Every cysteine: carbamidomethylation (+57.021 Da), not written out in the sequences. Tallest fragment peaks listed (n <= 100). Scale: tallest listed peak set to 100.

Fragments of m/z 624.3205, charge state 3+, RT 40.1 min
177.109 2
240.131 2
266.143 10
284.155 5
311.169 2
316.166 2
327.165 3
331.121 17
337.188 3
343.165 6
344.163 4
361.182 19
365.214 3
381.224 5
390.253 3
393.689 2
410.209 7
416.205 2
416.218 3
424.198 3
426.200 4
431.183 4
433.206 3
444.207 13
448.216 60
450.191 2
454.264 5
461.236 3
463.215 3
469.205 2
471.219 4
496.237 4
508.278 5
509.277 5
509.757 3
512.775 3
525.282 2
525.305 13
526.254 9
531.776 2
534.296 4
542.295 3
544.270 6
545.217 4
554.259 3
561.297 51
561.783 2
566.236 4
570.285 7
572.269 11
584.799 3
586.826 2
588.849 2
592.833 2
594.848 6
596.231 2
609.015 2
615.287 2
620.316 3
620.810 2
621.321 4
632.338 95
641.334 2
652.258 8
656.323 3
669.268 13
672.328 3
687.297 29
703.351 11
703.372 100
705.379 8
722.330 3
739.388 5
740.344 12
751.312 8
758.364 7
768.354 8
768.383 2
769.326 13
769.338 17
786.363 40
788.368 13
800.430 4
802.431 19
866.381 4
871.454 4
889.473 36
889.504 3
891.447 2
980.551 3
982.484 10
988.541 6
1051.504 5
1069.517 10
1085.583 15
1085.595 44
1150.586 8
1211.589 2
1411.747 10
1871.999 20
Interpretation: SENLQDVPVSVAAISGER (confidence 0.99)
Molecular formula: C78H131N23O30
Error: -1.9 ppm
Matched intensity: 67%
Source protein: TonB-dependent receptor (CCNA_02048, A0A0H3C9P0)
Neutral mass: 1869.940 Da
What each peak is: [(331.121, "b3"), (361.182, "y3"), (426.200, "b4-18"), (431.183, "y4-17"), (444.207, "b4"), (448.216, "y4"), (454.264, "PVSVA internal"), (471.219, "NLQD internal"), (525.305, "PVSVAA internal"), (534.296, "y11-18^2"), (544.270, "y5-17"), (554.259, "b5-18"), (561.297, "y5"), (572.269, "b5"), (592.833, "y12^2"), (632.338, "y6"), (687.297, "b6"), (703.372, "y7"), (705.379, "y14-18^2"), (758.364, "a7"), (768.354, "b7-18"), (769.338, "b7-17"), (786.363, "b7"), (802.431, "y8"), (866.381, "b8-17"), (871.454, "y9-18"), (889.473, "y9"), (982.484, "b9"), (988.541, "y10"), (1051.504, "b10-18"), (1069.517, "b10"), (1085.595, "y11"), (1150.586, "b11-18")]

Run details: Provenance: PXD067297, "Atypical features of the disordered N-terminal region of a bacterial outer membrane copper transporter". Biological source: Caulobacter vibrioides NA1000. Caulobacter vibrioides strains with mutated or truncated PcoB (outer membrane copper transporter) and PcoA were compared by proteomics of periplasmic/outer membrane fractions. The study asks how the PcoB N-terminal domain affects PcoA and PcoB abundance and stability. The protease used was trypsin. Instrument for these spectra: timsTOF Pro.